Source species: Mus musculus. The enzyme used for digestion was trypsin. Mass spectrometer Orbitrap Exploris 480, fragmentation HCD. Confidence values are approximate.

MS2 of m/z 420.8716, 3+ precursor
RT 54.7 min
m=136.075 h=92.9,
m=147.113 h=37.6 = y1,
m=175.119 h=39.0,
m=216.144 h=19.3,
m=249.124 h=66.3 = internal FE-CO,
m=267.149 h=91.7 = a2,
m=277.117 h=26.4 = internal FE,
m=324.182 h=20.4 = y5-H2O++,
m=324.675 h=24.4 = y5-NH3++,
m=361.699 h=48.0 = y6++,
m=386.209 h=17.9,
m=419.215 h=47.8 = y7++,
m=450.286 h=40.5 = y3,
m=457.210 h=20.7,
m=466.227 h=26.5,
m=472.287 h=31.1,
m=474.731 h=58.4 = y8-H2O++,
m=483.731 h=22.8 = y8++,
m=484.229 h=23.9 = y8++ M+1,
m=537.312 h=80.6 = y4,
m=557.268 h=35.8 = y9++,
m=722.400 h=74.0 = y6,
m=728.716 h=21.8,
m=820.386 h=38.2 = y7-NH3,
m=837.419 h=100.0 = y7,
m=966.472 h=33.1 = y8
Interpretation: FFEDGQSFRK, 99%
Molecular formula: C58H81N15O17; Matched intensity: 76%; Cleavages seen: 7 of 9; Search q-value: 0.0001; From protein: Adhesion G protein-coupled receptor E1 (Adgre1, Q61549); Organism: Mus musculus; Residues the ladder does not order: G5-Q6, F8-R9